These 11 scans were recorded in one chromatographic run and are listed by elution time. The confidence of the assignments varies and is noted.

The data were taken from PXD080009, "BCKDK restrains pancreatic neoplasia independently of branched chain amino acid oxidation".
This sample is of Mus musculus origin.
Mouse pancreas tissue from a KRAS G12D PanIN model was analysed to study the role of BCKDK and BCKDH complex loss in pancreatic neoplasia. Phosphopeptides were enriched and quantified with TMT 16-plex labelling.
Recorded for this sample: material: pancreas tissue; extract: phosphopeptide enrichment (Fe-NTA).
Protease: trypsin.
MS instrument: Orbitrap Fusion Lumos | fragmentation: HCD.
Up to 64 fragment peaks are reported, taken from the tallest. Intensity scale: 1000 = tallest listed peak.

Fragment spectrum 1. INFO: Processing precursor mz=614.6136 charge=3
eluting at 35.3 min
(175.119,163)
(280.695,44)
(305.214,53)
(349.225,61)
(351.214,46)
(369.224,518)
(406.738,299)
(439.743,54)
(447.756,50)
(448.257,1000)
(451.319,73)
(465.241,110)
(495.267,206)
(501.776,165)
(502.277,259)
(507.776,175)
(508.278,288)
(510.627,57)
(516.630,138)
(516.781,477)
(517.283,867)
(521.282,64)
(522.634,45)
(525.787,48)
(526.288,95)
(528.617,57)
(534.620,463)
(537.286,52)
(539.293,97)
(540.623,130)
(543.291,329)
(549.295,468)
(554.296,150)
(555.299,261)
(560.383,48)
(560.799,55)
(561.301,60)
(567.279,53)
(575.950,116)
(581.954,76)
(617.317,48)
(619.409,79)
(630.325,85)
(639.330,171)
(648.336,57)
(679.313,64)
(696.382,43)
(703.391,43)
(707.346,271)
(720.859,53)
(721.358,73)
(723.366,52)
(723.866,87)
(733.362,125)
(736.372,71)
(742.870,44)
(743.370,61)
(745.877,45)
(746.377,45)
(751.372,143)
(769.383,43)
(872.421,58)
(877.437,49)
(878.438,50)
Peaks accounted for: y1 +R (175.119), y3 +PP (369.224), b2 +[TMTpro]-VR (560.383), b2^2+ (280.695), b3^2+ +H (349.225), b4^2+ +D (406.738), y3-18 (351.214), y5-98 (539.293), y7-98 (751.372), b5-98^2+ (448.257), b7-98^2+ (554.296), precursor-98^3+ (581.954), cleaved tag (305.214)
Peptide: [TMTpro]-VRHDT[Phospho]PDTS[Phospho]PPR
Chance of being right: 95%
PTMs: a TMTpro tag on the N-terminus, phosphorylation on T5 and phosphorylation on S9
Molecular formula: C65[13C]7H119N21[15N]2O29P2
Explained intensity: 28%
Protein: BUD13 homolog (Bud13, Q8R149)
Stretches of unproven order: V1-R2, T5-S9

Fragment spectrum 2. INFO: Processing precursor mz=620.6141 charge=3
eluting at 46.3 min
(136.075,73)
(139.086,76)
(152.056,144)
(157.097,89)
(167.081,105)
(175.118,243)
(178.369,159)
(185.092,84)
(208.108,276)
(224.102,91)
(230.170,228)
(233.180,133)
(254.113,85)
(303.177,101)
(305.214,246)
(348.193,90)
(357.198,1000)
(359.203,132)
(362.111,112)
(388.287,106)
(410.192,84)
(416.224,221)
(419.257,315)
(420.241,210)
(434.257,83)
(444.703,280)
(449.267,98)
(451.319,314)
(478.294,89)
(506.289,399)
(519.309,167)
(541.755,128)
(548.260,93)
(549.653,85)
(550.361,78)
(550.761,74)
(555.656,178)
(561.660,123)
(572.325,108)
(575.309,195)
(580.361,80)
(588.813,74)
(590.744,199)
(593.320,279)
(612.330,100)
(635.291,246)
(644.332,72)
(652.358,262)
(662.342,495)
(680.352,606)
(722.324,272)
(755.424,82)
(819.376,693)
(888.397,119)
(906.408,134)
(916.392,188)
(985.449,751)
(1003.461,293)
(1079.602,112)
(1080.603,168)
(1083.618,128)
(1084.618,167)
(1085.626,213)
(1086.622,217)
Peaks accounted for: y1 +R (175.118), y2 +Q (303.177), y4 +MN (548.260), y5 +S (635.291), y6 +S (722.324), y7 +P (819.376), y7^2+ (410.192), y10^2+ +PPS[Phospho] (590.744), b1 +[TMTpro]-N (419.257), b2 +S (506.289), b3 +S (593.320), b4 +S (680.352), y8-98 (888.397), y8-98^2+ (444.703), y9-98 (985.449), y10-98^2+ (541.755), b3-18 (575.309), b4-18 (662.342), a2 (478.294), a4 (652.358), internal SP-28 (157.097), internal SP-18 (167.081), internal SP (185.092), internal PPS[Phospho] (362.111), cleaved tag (305.214)
Peptide: [TMTpro]-NSSSPPS[Phospho]PSSMNQR
Chance of being right: 95%
Other candidates: [TMTpro]-NSSS[Phospho]PPSPSSMNQR 5%
PTMs: a TMTpro tag on the N-terminus and phosphorylation on S7
Molecular formula: C65[13C]7H120N21[15N]2O30PS
Explained intensity: 51%
Protein: Interferon regulatory factor 2-binding protein 2 (Irf2bp2, E9Q1P8)
Stretches of unproven order: P5-S7, M11-N12

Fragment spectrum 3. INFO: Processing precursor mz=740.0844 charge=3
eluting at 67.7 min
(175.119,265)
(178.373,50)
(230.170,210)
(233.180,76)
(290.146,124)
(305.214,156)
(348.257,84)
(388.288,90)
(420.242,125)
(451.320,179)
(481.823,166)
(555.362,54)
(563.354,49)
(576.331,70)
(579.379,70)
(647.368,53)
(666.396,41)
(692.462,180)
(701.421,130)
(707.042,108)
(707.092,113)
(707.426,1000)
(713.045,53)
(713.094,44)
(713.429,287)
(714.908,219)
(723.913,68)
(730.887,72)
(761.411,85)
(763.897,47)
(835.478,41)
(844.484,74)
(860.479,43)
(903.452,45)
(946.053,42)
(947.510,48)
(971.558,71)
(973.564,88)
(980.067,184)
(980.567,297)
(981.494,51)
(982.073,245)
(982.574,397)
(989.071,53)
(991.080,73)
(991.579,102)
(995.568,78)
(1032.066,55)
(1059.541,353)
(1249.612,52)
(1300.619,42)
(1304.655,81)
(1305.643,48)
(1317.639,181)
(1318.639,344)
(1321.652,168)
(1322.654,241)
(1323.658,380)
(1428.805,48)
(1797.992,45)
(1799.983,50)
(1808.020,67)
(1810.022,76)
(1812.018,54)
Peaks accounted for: y1 +K[TMTpro] (451.320), y2 +Q (579.379), y3 +L (692.462), y6 +TSD (995.568), b7^2+ (763.897), b3-98^2+ (481.823), b4-98^2+ (563.354), b7-98 (1428.805), b7-98^2+ (714.908), b9-98^2+ (835.478), precursor-98^3+ (707.426), cleaved tag (305.214)
Peptide: [TMTpro]-RK[TMTpro]S[Phospho]YTSDLQK[TMTpro]
Chance of being right: 99%
PTMs: a TMTpro tag on the N-terminus, a TMTpro tag on K2, phosphorylation on S3 and a TMTpro tag on K10
Molecular formula: C76[13C]21H164N19[15N]6O30P
Explained intensity: 26%
Protein: LIM domain only 7 (Lmo7, A0AAQ4VMW3)
Stretches of unproven order: R1-Y4, T5-D7
Likely interfering peptide: [TMTpro]-DGVANVSIEDR [z=2] - y1 (175.119), y2 (290.146), b3 (576.331), b4 (647.368), b5 (761.411), b6 (860.479), y8 (903.452), b7 (947.510), y10 (1059.541)

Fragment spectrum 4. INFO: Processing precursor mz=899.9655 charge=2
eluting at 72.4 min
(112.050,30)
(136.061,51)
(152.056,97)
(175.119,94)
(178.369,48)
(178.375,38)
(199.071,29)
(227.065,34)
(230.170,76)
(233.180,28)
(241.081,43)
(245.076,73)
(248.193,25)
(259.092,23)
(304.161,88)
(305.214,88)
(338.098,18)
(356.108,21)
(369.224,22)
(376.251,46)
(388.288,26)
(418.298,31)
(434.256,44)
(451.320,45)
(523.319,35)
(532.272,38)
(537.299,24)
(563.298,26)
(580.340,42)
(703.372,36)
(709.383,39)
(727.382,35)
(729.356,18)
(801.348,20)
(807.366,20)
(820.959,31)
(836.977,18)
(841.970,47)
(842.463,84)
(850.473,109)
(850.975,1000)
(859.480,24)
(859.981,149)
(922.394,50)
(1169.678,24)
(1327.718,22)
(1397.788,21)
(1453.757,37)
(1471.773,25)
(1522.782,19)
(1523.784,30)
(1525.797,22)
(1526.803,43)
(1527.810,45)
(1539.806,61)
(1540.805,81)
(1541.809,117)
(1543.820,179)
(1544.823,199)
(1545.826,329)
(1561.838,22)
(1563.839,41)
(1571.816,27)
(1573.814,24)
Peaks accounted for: y1 +R (175.119), y2 +E (304.161), y4 +VE (532.272), y8 (1327.718), b5-98 (1169.678), b7-98 (1397.788), precursor-98^2+ (850.975), cleaved tag (305.214)
Peptide: [TMTpro]-S[Phospho]FSK[TMTpro]EVEER
Chance of being right: 95%
PTMs: a TMTpro tag on the N-terminus, phosphorylation on S1 and a TMTpro tag on K4
Molecular formula: C63[13C]14H126N15[15N]4O27P
Explained intensity: 32%
Protein: Eukaryotic translation initiation factor 4 gamma 1 (Eif4g1, Q6NZJ6)
Stretches of unproven order: F2-E5, V6-E7

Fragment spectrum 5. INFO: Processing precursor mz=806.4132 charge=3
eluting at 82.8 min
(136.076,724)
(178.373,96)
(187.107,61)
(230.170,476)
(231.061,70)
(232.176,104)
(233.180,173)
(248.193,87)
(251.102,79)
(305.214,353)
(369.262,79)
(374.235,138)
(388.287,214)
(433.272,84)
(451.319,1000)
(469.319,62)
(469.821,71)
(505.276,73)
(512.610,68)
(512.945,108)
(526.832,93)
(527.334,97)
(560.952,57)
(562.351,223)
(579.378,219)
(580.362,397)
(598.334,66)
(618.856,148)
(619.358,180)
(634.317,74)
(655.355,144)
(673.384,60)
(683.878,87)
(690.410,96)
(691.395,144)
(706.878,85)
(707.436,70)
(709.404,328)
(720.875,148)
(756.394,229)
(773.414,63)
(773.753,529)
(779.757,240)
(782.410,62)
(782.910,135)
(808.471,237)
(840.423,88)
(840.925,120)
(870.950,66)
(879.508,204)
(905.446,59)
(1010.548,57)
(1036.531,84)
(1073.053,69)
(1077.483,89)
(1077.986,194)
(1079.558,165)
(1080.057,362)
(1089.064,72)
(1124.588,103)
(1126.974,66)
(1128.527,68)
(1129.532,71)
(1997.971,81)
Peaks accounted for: y1 +K[TMTpro] (451.319), y2 +E (580.362), y3 +E (709.404), y4 +V (808.471), y5 +A (879.508), y6 +M (1010.548), y7 +N (1124.588), y2-18 (562.351), y3-18 (691.395), b2-98 (505.276), b3-98 (634.317), b5-98^2+ (598.334), b6-98^2+ (655.355), b7-98^2+ (720.875), b8-98^2+ (756.394), precursor-98^3+ (773.753), cleaved tag (305.214)
Peptide: [TMTpro]-S[Phospho]MEK[TMTpro]ENMAVEEK[TMTpro]
Chance of being right: 99%
PTMs: a TMTpro tag on the N-terminus, phosphorylation on S1, a TMTpro tag on K4 and a TMTpro tag on K12
Molecular formula: C81[13C]21H173N18[15N]6O35PS2
Explained intensity: 42%
Protein: Coiled-coil domain-containing protein 9 (Ccdc9, Q8VC31)
Stretches of unproven order: S1-E5

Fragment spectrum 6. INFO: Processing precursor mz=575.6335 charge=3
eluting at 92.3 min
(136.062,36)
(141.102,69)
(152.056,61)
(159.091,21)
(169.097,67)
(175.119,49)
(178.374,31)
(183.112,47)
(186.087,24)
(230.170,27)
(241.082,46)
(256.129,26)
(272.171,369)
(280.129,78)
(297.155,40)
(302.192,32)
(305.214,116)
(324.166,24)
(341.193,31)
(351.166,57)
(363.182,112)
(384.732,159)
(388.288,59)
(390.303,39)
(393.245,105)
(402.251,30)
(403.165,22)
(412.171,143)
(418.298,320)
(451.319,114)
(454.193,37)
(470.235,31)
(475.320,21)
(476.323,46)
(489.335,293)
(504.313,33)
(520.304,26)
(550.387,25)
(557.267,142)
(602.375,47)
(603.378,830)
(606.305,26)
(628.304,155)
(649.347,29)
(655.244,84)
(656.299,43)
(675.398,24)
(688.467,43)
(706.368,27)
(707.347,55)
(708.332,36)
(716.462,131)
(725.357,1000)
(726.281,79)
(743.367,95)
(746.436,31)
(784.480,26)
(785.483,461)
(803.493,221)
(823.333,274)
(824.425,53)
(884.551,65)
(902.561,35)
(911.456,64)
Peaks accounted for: y1 +R (175.119), y2 +P (272.171), y5 +SES[Phospho] (655.244), y6 +A (726.281), y7 +P (823.333), y7^2+ (412.171), b1 +[TMTpro]-L (418.298), b2 +A (489.335), b3 +N (603.378), b4 +I (716.462), b5 +S (803.493), b6 +V (902.561), y3-98 (341.193), y4-98 (470.235), y5-98 (557.267), y6-98 (628.304), y7-98 (725.357), y7-98^2+ (363.182), y7-18^2+ (403.165), y8-98 (824.425), y9-98 (911.456), b5-18 (785.483), b6-18 (884.551), a1 (390.303), a4 (688.467), internal PA-28 (141.102), internal PA (169.097), internal AN (186.087), internal PAS (256.129), cleaved tag (305.214)
Peptide: [TMTpro]-LANISVPASES[Phospho]PR
Chance of being right: 98%
PTMs: a TMTpro tag on the N-terminus and phosphorylation on S11
Molecular formula: C65[13C]7H123N18[15N]2O26P
Explained intensity: 77%
Protein: 182 kDa tankyrase-1-binding protein (Tnks1bp1, P58871)
Stretches of unproven order: S9-S11

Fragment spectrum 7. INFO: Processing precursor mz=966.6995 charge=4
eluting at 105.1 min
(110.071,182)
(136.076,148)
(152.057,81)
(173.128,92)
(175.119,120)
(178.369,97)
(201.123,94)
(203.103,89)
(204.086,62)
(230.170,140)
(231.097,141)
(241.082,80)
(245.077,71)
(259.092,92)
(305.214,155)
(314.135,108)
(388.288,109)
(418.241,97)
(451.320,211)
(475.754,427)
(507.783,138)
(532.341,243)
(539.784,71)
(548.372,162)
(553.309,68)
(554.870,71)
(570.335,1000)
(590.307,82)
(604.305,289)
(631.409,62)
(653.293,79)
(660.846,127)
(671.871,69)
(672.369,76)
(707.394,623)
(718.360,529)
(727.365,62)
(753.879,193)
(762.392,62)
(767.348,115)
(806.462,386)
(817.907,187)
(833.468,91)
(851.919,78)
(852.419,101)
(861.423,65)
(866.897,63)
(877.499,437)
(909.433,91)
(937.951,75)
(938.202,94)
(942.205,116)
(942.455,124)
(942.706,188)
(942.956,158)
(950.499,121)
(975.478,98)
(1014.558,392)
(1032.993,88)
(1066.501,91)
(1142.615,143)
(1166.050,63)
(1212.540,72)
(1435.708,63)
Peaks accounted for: y1 +R (175.119), y5 (570.335), y6 +H (707.394), y7 +V (806.462), y8 +A (877.499), y9 +H (1014.558), y9^2+ (507.783), y10 +Q (1142.615), y12^2+ +SL (671.871), y19^2+ (1066.501), y21^2+ +AQ (1166.050), b8^2+ (653.293), b10^2+ +LD (767.348), b12^2+ +AQ (866.897), y5-17 (553.309), b5-98^2+ (418.241), b6-98 (950.499), b6-98^2+ (475.754), b7-98^2+ (539.784), b8-98^2+ (604.305), b9-98^2+ (660.846), b10-98 (1435.708), b10-98^2+ (718.360), b11-98^2+ (753.879), b12-98^2+ (817.907), b13-98^2+ (861.423), b15-98^2+ (975.478), b16-98^2+ (1032.993), b19-98^2+ (1212.540), precursor-98^4+ (942.205), internal SL-28 (173.128), internal SL (201.123), internal DE (245.077), imm(H) (110.071), cleaved tag (305.214), y12^2+ isotope (672.369), precursor-98^4+ isotope (942.455), precursor-98^4+ 2nd isotope (942.706), precursor-98^4+ 3rd isotope (942.956)
Peptide: [TMTpro]-RGTFS[Phospho]DQELDAQSLDDEDDSLQHAVHPALNR
Chance of being right: 75%
Other candidates: [TMTpro]-RGT[Phospho]FSDQELDAQSLDDEDDSLQHAVHPALNR 20%
Protein: SLAIN motif-containing protein 2 (Slain2, Q8CI08)

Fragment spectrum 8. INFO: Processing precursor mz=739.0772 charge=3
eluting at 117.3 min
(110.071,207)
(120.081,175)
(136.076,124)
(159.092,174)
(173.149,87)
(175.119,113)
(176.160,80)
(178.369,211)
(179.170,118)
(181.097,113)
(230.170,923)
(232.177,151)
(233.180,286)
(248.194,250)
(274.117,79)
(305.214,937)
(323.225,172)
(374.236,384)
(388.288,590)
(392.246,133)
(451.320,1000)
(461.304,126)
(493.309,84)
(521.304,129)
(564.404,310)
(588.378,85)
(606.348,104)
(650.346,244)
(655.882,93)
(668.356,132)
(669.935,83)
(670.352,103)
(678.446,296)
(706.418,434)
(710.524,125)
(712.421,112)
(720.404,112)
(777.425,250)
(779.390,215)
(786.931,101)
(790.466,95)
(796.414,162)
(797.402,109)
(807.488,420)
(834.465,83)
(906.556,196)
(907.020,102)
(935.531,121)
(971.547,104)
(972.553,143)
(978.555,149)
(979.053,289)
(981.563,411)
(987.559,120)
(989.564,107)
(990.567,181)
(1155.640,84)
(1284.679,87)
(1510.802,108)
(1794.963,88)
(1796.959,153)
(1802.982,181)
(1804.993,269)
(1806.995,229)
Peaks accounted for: y1 +K[TMTpro] (451.320), y2 +L (564.404), y3 +N (678.446), y4 +E (807.488), y5 +V (906.556), y6^2+ +K[TMTpro] (669.935), y4-17 (790.466), b2-98 (521.304), b3-98 (650.346), b4-98 (779.390), b5-98^2+ (606.348), b6-98^2+ (655.882), b7-98^2+ (720.404), b8-98^2+ (777.425), precursor-98^3+ (706.418), imm(F) (120.081), cleaved tag (305.214)
Peptide: [TMTpro]-S[Phospho]FEEK[TMTpro]VENLK[TMTpro]
Chance of being right: 99%
PTMs: a TMTpro tag on the N-terminus, phosphorylation on S1, a TMTpro tag on K5 and a TMTpro tag on K10
Molecular formula: C78[13C]21H163N16[15N]6O31P
Explained intensity: 38%
Protein: Tumor protein D52 (Tpd52, Q62393)
Stretches of unproven order: S1-E4

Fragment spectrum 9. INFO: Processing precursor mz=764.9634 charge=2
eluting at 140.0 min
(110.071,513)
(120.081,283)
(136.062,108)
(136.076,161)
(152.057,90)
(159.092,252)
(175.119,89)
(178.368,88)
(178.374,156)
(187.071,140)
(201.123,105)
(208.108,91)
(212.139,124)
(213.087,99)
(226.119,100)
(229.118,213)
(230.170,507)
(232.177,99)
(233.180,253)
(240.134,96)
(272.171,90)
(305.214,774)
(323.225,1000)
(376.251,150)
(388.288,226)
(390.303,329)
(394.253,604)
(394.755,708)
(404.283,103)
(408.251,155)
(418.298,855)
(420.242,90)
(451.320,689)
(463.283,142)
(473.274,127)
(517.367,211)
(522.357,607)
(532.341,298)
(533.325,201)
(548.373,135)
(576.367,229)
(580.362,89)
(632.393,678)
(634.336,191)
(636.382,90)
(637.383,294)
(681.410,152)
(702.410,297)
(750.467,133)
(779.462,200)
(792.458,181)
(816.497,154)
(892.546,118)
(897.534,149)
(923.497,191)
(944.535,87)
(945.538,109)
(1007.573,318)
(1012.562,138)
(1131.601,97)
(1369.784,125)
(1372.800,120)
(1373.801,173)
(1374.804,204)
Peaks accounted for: y1 +K[TMTpro] (451.320), y2 +A (522.357), y3 +D (637.383), y4 +L (750.467), y5 +F (897.534), y6 +D (1012.562), b1 +[TMTpro]-L (418.298), b2 +V (517.367), b3 +D (632.393), b4 +F (779.462), b5 +L (892.546), b6 +D (1007.573), a1 (390.303), imm(F) (120.081), cleaved tag (305.214)
Peptide: [TMTpro]-LVDFLDAK[TMTpro]
Chance of being right: 99%
PTMs: a TMTpro tag on the N-terminus and a TMTpro tag on K8
Molecular formula: C59[13C]14H119N11[15N]4O19
Explained intensity: 37%
Protein: Serpin I2 (Serpini2, Q9JK88)
Stretches of unproven order: none

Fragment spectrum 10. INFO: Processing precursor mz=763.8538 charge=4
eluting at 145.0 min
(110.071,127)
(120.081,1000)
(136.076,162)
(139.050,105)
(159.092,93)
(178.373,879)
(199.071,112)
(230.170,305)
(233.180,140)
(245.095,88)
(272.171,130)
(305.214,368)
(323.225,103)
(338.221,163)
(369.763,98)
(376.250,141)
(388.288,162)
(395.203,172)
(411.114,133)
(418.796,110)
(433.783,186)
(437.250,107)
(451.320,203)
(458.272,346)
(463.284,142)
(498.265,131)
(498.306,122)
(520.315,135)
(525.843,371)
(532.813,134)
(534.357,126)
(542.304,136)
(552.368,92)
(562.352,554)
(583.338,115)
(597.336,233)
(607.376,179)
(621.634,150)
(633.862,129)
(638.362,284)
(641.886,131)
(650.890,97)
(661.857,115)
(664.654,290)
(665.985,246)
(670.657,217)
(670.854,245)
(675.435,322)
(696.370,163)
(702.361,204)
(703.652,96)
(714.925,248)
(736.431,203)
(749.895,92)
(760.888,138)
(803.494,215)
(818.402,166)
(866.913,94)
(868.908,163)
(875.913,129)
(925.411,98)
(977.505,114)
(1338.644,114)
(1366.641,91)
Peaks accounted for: y4 (458.272), y6 +PM[Oxidation] (702.361), b1 +[TMTpro]-A (376.250), b2 +S (463.284), b3 +V (562.352), b4 +L (675.435), b5 +Q (803.494), y6-64 (638.362), a3 (534.357), imm(F) (120.081), cleaved tag (305.214)
Peptide: [TMTpro]-ASVLQMDS[Phospho]SIFLDDDSNQPM[Oxidation]PVSR
Chance of being right: 40%
Other candidates: [TMTpro]-ASVLQMDSS[Phospho]IFLDDDSNQPM[Oxidation]PVSR 30%; [TMTpro]-ASVLQMDSSIFLDDDS[Phospho]NQPM[Oxidation]PVSR 20%

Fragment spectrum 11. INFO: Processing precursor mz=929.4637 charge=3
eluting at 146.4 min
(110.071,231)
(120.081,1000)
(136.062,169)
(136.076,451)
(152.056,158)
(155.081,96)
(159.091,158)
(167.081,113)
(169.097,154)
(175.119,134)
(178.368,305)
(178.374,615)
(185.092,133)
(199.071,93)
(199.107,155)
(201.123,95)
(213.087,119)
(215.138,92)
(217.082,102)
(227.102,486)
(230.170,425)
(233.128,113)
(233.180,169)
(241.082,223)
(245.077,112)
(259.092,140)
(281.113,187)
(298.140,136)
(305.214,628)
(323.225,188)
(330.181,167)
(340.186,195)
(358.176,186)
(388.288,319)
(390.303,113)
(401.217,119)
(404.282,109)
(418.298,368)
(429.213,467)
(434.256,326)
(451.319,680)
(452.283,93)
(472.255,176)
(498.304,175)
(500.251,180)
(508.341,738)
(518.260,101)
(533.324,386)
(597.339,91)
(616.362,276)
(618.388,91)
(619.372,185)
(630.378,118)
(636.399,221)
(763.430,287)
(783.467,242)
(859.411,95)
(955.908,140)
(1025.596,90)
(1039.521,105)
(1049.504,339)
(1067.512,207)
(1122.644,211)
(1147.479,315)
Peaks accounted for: y1 +K[TMTpro] (451.319), y2 +G (508.341), y3 +Q (636.399), y4 +F (783.467), y6 +EL (1025.596), y7 +P (1122.644), y8^2+ +A (597.339), b1 +[TMTpro]-L (418.298), b2 +D (533.324), y3-18 (618.388), y3-17 (619.372), b3-98 (616.362), b4-98 (763.430), b7-98 (1067.512), b7-18 (1147.479), a1 (390.303), internal APE (298.140), internal PEL (340.186), internal PPY (358.176), internal PPYA (429.213), internal PPYAA (500.251), internal ELFQ (518.260), imm(F) (120.081), imm(Y) (136.076), cleaved tag (305.214)
Peptide: [TMTpro]-LDT[Phospho]FC[Carbamidomethyl]GSPPYAAPELFQGK[TMTpro]
Chance of being right: 85%
Other candidates: [TMTpro]-LDTFC[Carbamidomethyl]GS[Phospho]PPYAAPELFQGK[TMTpro] 15%
PTMs: a TMTpro tag on the N-terminus, phosphorylation on T3, carbamidomethylation on C5 and a TMTpro tag on K19
Molecular formula: C112[13C]14H191N24[15N]4O38PS
Explained intensity: 52%
Stretches of unproven order: T3-A11, E14-L15